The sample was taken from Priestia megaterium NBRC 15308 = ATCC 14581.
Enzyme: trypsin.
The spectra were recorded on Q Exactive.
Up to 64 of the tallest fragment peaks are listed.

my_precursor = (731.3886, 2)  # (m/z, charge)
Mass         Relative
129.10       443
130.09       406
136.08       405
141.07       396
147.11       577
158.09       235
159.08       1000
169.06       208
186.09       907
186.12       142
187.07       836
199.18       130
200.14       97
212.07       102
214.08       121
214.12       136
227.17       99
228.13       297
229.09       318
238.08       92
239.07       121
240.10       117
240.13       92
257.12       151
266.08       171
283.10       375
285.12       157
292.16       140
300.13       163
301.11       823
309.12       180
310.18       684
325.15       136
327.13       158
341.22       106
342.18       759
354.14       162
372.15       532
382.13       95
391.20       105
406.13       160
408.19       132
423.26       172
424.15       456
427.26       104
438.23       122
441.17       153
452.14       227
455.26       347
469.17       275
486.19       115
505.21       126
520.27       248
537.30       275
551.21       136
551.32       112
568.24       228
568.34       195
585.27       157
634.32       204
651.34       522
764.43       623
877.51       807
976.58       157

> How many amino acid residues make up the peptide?
Number of residues: 13.

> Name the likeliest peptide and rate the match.
DANANVLLNNLYK
Confidence: secure, 99%

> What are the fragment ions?
y1-H2O 129.10
y1-NH3 130.09
imm Y 136.08
y1 147.11
internal AN-CO 158.09
a2 159.08
b2-H2O 169.06
internal AN 186.09
internal NV-CO 186.12
b2 187.07
internal LL-CO 199.18
internal LN-CO 200.14
internal NV 214.12
internal LL 227.17
internal LN 228.13
internal NN 229.09
internal ANA 257.12
b3-H2O 283.10
y2-H2O 292.16
internal NAN 300.13
b3 301.11
y2 310.18
internal LLN 341.22
internal LNN 342.18
b4-H2O 354.14
b4 372.15
internal NLY 391.20
y3 423.26
internal LLNN 455.26
b5-NH3 469.17
b5 486.19
y4-NH3 520.27
y4 537.30
b6-NH3 568.24
b6 585.27
y5-NH3 634.32
y5 651.34
y6 764.43
y7 877.51
y8 976.58

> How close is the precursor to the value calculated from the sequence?
A theoretical m/z of 731.3884 puts the error at +0.2 ppm.

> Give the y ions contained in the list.
y1, y2, y3, y4, y5, y6, y7 and y8.